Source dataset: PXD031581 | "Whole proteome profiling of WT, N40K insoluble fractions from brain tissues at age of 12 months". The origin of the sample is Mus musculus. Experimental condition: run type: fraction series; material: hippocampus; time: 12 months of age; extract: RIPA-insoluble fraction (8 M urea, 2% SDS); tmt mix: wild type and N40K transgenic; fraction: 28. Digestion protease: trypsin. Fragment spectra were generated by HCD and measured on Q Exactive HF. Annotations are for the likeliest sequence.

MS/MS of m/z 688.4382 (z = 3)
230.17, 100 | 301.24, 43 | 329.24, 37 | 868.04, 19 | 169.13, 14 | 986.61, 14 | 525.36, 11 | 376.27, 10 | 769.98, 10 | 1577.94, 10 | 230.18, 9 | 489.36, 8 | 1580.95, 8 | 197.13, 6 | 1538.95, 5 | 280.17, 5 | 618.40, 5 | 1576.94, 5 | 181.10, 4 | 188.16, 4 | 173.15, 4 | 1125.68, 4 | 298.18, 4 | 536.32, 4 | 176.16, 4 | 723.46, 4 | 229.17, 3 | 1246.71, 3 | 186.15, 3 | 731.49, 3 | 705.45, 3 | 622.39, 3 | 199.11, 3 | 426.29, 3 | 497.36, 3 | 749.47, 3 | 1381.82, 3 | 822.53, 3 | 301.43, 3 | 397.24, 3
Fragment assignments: y1 = 376.27; y2 = 489.36; y3 = 618.40; y4 = 731.49; y7 = 986.61; y12 = 1538.95; y12++ = 769.98; y14++ = 868.04; b1 = 329.24; b2 = 426.29; b3 = 525.36; b5 = 723.46; b6 = 822.53; y8-NH3 = 1125.68; b5-H2O = 705.45; b10-H2O++ = 622.39; a1 = 301.24; a3 = 497.36; int(PV-CO) = 169.13; int(PT-H2O) = 181.10; int(PV) = 197.13; int(PT) = 199.11; int(VPT-H2O) = 280.17; int(VPT) = 298.18; int(VPTV) = 397.24; intact tag = 230.17
Best candidate: (+229.16)-VPVPTVVRPSALELK(+229.16)
Confidence: almost certain
Modified residues: a TMT 6/10/11-plex tag on the N-terminus and a TMT 6/10/11-plex tag on K15
Elemental formula: C90[13C]8H169N21[15N]2O24
Monoisotopic mass: 2062.2920 Da
Share of listed intensity explained: 83%
Cleavages seen: 10 of 14
Source protein: Formin-like protein 1 (Fmnl1, Q9JL26)
Protein positions: 464-478
Observed mass: 2062.293 Da
Order taken from the database: P4-T5, V7-R8, P9-A11